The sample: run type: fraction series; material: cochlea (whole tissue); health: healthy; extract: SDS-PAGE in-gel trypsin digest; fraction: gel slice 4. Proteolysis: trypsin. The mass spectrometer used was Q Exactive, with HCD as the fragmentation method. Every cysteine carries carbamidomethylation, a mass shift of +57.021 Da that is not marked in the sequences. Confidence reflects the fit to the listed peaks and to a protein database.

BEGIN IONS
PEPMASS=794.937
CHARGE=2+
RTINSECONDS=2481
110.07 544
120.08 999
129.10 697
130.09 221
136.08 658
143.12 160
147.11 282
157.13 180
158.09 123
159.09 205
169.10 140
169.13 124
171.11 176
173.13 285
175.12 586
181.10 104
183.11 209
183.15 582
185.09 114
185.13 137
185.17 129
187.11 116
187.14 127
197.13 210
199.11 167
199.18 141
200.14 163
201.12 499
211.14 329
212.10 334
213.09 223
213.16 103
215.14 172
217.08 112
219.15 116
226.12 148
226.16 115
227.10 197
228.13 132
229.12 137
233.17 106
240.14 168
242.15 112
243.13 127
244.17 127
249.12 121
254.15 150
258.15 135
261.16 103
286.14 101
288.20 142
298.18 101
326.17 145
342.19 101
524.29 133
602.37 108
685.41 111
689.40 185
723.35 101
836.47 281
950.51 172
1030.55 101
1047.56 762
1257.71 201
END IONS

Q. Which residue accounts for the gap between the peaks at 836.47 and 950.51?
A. The interval measures 114.04 and matches asparagine (N), residue mass 114.04.

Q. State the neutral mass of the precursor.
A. M = (m/z − 1.00728) × 2 = 1587.859 Da.

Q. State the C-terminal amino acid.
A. That is arginine (R).

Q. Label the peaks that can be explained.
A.
- 175.12: y(1) +R
- 288.20: y(2) +L
- 602.37: y(5) +SLN
- 689.40: y(6) +S
- 836.47: y(7) +F
- 950.51: y(8) +N
- 1047.56: y(9) +P
- 524.29: y(9)++
- 1257.71: y(11) +PL
- 201.12: b(2) +IS
- 158.09: y(1)-NH3
- 1030.55: y(9)-NH3
- 183.11: b(2)-H2O
- 173.13: a(2)
- 342.19: int(MPL)
- 120.08: imm(F)

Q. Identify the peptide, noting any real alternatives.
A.
1) ISMPLPNFSSLNLR | very strong, 99%